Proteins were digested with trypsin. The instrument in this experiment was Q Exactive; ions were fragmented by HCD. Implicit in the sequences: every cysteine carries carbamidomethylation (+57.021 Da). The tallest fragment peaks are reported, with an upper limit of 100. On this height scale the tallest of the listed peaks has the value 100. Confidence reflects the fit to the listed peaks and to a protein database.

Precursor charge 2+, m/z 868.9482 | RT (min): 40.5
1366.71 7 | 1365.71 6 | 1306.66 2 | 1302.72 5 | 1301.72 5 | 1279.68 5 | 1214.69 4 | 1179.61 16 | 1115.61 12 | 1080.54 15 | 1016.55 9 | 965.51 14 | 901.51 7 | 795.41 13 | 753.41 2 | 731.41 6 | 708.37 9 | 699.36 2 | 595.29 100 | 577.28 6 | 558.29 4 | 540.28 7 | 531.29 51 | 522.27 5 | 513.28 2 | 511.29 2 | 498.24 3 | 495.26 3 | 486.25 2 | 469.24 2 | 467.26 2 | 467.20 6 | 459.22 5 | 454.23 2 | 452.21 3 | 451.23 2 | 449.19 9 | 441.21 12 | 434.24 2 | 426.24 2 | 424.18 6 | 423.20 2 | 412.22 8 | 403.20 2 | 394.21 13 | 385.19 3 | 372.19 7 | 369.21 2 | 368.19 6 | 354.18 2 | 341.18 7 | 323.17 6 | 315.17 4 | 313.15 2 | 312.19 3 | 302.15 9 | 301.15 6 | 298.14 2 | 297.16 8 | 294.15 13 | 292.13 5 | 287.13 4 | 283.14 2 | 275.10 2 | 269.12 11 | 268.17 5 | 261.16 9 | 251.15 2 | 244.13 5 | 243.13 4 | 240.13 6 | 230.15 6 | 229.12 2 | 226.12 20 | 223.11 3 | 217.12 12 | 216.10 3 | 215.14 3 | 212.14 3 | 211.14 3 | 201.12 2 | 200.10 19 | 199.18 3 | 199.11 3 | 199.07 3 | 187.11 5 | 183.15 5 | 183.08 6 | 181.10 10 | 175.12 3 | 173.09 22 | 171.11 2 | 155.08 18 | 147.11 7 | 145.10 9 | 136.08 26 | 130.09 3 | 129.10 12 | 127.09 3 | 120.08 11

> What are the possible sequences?
ATAQSVVDGLSLPGFM(+15.99)K
Reliability: firm, 99%

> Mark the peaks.
- 147.11: y1
- 294.15: y2
- 498.24: y4
- 595.29: y5
- 708.37: y6
- 795.41: y7
- 965.51: y9
- 1080.54: y10
- 1179.61: y11
- 1365.71: y13
- 173.09: b2
- 244.13: b3
- 372.19: b4
- 459.22: b5
- 558.29: b6
- 129.10: y1-H2O
- 130.09: y1-NH3
- 230.15: y2-CH4SO
- 434.24: y4-CH4SO
- 531.29: y5-CH4SO
- 731.41: y7-CH4SO
- 901.51: y9-CH4SO
- 1016.55: y10-CH4SO
- 1115.61: y11-CH4SO
- 155.08: b2-H2O
- 226.12: b3-H2O
- 354.18: b4-H2O
- 540.28: b6-H2O
- 145.10: a2
- 171.11: internal GL
- 183.15: internal LP-CO
- 187.11: internal SV
- 200.10: internal AQ
- 201.12: internal LS
- 211.14: internal LP
- 216.10: internal QS
- 268.17: internal LPG
- 269.12: internal AQS-H2O
- 283.14: internal TAQ-H2O
- 287.13: internal AQS
- 297.16: internal QSV-H2O
- 301.15: internal TAQ
- 302.15: internal PGF
- 315.17: internal QSV
- 449.19: internal PGFM(+15.99)
- 120.08: Imm-F
- 1366.71: y13 13C

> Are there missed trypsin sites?
It has none.